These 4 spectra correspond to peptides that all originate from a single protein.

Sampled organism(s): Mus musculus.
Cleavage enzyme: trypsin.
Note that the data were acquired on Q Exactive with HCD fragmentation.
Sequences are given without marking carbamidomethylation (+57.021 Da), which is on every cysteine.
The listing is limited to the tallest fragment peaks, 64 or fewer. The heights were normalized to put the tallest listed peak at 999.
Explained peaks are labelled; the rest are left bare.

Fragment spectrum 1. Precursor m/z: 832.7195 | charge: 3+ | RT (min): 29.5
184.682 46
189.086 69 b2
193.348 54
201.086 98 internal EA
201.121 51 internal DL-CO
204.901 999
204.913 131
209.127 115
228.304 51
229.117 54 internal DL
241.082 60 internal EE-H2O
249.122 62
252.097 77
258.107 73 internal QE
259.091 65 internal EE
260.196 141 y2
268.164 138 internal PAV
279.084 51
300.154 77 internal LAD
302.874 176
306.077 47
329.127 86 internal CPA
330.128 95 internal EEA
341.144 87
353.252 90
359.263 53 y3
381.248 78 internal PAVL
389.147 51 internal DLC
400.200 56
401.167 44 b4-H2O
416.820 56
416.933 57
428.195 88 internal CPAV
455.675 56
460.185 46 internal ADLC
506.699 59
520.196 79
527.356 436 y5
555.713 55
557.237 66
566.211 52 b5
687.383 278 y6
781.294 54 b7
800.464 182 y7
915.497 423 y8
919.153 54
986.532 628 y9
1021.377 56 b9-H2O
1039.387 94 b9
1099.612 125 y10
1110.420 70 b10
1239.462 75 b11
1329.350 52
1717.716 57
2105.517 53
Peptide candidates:
1. TSTEM[Oxidation]SQEEAEGTLADLCPAVLK | near certain

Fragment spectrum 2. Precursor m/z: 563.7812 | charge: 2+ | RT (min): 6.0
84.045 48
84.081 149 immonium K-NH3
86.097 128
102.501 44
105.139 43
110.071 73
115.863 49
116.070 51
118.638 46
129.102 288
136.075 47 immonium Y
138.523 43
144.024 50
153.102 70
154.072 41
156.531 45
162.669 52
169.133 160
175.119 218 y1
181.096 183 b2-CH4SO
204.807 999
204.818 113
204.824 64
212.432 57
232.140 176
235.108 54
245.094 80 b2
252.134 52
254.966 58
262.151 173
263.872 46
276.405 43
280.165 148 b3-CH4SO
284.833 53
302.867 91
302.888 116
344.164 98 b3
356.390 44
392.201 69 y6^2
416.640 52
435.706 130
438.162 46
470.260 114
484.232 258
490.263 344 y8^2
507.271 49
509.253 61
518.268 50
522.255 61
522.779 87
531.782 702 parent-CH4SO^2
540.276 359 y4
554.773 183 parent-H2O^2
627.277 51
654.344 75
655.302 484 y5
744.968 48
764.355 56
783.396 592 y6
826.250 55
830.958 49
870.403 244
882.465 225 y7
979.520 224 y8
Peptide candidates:
1. M[Oxidation]PVKDTTYR | near certain

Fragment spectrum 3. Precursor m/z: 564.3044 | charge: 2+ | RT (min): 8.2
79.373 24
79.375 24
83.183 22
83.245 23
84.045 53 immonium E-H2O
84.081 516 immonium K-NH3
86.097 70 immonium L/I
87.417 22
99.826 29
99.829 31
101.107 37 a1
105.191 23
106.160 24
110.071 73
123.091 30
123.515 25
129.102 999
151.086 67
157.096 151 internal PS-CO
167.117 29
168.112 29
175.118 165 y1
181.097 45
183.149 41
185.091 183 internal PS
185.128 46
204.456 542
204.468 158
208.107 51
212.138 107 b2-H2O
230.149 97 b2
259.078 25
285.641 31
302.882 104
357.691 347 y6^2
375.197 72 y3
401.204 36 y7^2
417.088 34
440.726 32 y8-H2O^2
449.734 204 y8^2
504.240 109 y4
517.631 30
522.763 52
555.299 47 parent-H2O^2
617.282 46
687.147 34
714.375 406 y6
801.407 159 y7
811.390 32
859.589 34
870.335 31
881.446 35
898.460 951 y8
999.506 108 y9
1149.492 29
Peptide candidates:
1. KTPSPIEAER | near certain

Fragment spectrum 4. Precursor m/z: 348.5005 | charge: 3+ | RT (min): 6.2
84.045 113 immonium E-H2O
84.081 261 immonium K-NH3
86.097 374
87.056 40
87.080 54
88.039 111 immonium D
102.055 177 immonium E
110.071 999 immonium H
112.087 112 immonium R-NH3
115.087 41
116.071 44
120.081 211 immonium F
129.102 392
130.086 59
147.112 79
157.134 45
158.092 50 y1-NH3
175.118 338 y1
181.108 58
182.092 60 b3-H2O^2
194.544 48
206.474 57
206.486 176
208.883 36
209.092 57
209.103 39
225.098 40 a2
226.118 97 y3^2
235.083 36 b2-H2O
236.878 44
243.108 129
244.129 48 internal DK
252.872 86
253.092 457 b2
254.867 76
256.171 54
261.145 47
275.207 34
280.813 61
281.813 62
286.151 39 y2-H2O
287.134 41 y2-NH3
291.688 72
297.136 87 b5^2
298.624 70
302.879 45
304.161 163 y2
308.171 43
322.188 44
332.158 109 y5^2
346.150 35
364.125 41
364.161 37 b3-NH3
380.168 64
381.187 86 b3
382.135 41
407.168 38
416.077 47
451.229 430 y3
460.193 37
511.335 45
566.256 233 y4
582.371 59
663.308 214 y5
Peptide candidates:
1. HDKPDFER | near certain

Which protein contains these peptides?
Titin (Ttn, A2ASS6).